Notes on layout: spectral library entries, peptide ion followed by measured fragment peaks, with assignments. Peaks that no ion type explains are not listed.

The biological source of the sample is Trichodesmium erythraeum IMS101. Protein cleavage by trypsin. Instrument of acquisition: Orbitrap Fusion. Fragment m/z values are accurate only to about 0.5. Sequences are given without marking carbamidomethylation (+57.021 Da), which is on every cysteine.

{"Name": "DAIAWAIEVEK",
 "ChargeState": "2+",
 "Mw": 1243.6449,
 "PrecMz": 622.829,
 "mass_to_charge": [129.09,147.04,187.08,272.12,276.10,300.16,371.15,375.16,504.23,617.29,688.37,689.37,874.43,875.38,945.42,946.45],
 "ab": [27.7,21.8,50.6,15.1,18.9,88.1,20.5,41.8,51.6,48.4,85.4,30.9,84.3,48.4,100.0,47.5],
 "ann": ["y1-H2O","y1","b2","a3","y2","b3","b4","y3","y4","y5","y6","y6 isotope","y7","y7 isotope","y8","y8 isotope"]}
P(correct): 99%

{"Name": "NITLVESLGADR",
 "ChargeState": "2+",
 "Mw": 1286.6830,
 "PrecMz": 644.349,
 "mass_to_charge": [175.12,200.14,211.19,228.12,311.15,329.16,401.06,418.13,419.18,424.18,442.29,531.26,601.24,618.27,619.26,729.36,747.34,748.35,846.38,847.39,959.47,960.55,1060.48],
 "ab": [22.5,71.6,4.0,25.2,28.2,12.3,6.2,13.6,3.7,15.8,4.0,6.8,4.2,28.4,7.8,9.0,54.4,17.7,66.6,23.3,39.5,16.7,100.0],
 "ann": ["y1","a2","b2-NH3","b2","b3-H2O","b3","y4-NH3","y4","y4 isotope","b4-H2O","b4","y5","y6-NH3","y6","y6 isotope","y7-H2O or a7","y7","y7 isotope","y8","y8 isotope","y9","y9 isotope","y10"]}
P(correct): 99%

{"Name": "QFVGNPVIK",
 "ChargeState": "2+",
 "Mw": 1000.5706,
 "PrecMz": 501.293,
 "mass_to_charge": [129.30,147.27,242.29,248.26,258.24,260.30,276.25,357.25,358.23,414.25,439.30,456.38,457.34,492.31,528.29,529.27,546.27,570.34,571.33,625.32,627.40,628.36,724.38,725.35,726.42,727.39,837.45,873.47,874.55],
 "ab": [13.7,27.3,5.1,25.9,17.6,35.4,8.0,5.6,10.8,4.4,5.7,59.2,15.2,20.0,100.0,38.7,5.0,12.7,4.5,15.3,99.5,38.3,34.9,16.6,64.3,30.9,8.6,6.9,4.4],
 "ann": ["y1-H2O","y1","y2-H2O","a2","b2-H2O","y2","b2","b3-H2O","b3-NH3","b4-H2O","y4-NH3","y4","y4 isotope","precursor-H2O 2+","b5-H2O","b5-H2O isotope","b5","y5","y5 isotope","b6-H2O","y6","y6 isotope","b7-H2O","b7-H2O isotope","y7","y7 isotope","b8-H2O","y8","y8 isotope"]}
P(correct): 99%

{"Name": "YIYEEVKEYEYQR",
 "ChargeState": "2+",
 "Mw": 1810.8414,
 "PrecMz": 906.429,
 "mass_to_charge": [249.11,277.03,422.17,466.23,508.20,551.15,758.29,887.37,1015.39,1016.51,1114.47],
 "ab": [100.0,85.3,66.0,36.3,61.4,31.0,48.6,58.4,68.0,31.4,64.6],
 "ann": ["a2","b2","b3-H2O","y3","y7 2+","b4-H2O","y5","y6","y7","y7 isotope","y8"]}
P(correct): 99%

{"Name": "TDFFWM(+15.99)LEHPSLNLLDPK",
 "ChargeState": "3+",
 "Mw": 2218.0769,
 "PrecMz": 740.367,
 "mass_to_charge": [129.17,147.07,159.06,189.12,217.08,226.13,244.12,346.09,359.14,364.08,365.11,753.38,761.90,855.39,899.48,996.52,1133.60,1134.55,1262.57],
 "ab": [11.0,11.6,9.7,14.6,34.9,18.4,100.0,6.7,7.2,15.8,5.4,29.9,3.8,4.7,4.0,24.2,10.7,6.9,3.8],
 "ann": ["y1-H2O","y1","imm(W)","a2","b2","y2-H2O","y2","b3-H2O","y3","b3","b3 isotope","y13-NH3 2+ or y13-H2O 2+","y13 2+","y14 2+","y8","y9","y10","y10 isotope","y11"]}
P(correct): 99%

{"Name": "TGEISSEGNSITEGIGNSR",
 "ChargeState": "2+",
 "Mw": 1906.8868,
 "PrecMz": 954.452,
 "mass_to_charge": [159.10,270.14,288.13,373.16,376.16,401.15,433.22,434.19,557.22,603.33,604.20,714.35,715.24,732.35,733.23,754.29,833.37,834.33,946.40,1016.43,1033.48,1034.49,1147.52,1187.50,1204.53,1205.47,1333.54,1334.60,1420.57,1421.56,1489.57,1507.67,1508.61,1620.65],
 "ab": [22.7,9.6,80.2,10.5,6.9,12.1,44.7,16.1,7.5,73.9,16.0,7.3,7.5,42.1,13.0,7.6,91.4,40.1,24.4,7.9,36.7,26.1,10.7,14.5,100.0,32.4,27.8,18.8,35.5,25.5,10.0,54.0,42.8,7.4],
 "ann": ["b2","b3-H2O","b3","a4","y3","b4","y4","y4 isotope","b6-H2O","y6","y6 isotope","y7-H2O","y7-NH3","y7","y7 isotope","y15 2+","y8","y8 isotope","y9","y10-NH3","y10","y10 isotope","y11","y12-NH3","y12","y12 isotope","y13","y13 isotope","y14","y14 isotope","y15-H2O","y15","y15 isotope","y16"]}
P(correct): 99%